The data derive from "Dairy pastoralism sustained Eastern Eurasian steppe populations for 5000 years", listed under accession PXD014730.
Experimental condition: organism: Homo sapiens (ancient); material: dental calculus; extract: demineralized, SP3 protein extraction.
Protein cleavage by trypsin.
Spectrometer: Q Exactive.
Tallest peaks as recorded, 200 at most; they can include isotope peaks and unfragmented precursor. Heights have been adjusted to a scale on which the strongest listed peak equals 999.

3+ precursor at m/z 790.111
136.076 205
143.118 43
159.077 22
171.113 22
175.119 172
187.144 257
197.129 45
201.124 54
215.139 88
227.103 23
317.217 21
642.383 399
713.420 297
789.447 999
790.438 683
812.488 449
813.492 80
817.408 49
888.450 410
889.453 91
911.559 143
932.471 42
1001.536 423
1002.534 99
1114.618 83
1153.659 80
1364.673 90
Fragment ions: 143.118 is internal VA-CO, 159.077 is internal TG, 171.113 is internal VA, 187.144 is internal LT-CO, 197.129 is internal LT-H2O, 215.139 is internal LT, 227.103 is internal PE, 317.217 is y3, 642.383 is y6, 713.420 is y7, 812.488 is y8, 813.492 is y8 13C, 817.408 is b7, 888.450 is b8, 889.453 is b8 13C, 911.559 is y9, 1001.536 is b9, 1002.534 is b9 13C, 1114.618 is b10, 1153.659 is y12
Candidate peptides:
- KAM[+15.9949]LEDIAILTGGQVVAPEVGLK 90%
Modifications: oxidation on M3; Calculated monoisotopic mass: 2367.3083 Da; Bonds covered: 10 of 22; Precursor neutral mass: 2367.311 Da